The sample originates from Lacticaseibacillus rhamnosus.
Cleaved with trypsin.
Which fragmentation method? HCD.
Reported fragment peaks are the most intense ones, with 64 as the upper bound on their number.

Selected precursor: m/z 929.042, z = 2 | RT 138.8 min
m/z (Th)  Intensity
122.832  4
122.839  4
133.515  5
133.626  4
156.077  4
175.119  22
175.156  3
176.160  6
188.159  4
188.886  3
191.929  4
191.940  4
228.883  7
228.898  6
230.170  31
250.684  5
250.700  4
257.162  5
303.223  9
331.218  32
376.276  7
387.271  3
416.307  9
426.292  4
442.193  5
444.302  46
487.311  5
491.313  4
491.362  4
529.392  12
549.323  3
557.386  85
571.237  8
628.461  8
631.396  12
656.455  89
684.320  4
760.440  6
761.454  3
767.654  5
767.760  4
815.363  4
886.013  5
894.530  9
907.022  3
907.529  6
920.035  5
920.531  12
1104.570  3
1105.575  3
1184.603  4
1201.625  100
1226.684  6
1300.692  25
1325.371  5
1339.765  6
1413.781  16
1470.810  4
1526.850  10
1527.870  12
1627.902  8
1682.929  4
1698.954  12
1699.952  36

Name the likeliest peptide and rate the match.
[TMT6plex]-TLLVPTNEELMIVR - firm

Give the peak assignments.
1201.63 → y10
656.46 → b4
557.39 → b3
444.30 → b2
331.22 → b1
230.17 → whole tag
1300.69 → y11
175.12 → y1
1413.78 → y12
920.53 → prec-NH3++
529.39 → a3
631.40 → y5
1526.85 → y13
416.31 → a2
303.22 → a1
628.46 → a4
571.24 → int. PTNEE
760.44 → y6
1339.77 → b10
1226.68 → b9
920.04 → prec-H2O++
442.19 → int. PTNE
257.16 → y2-NH3
426.29 → b2-H2O
684.32 → int. PTNEEL
1470.81 → b11
1184.60 → y10-NH3
1105.58 → y9 isotope
1104.57 → y9
387.27 → y3

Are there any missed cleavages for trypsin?
No missed sites.

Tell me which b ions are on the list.
b1, b2, b3, b4, b9, b10 and b11.

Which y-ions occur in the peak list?
y1, y3, y5, y6, y9, y10, y11, y12 and y13.

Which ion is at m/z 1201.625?
You are looking at y10 at m/z 1201.625, which corresponds to the last 10 residues (PTNEELMIVR), charge 1+.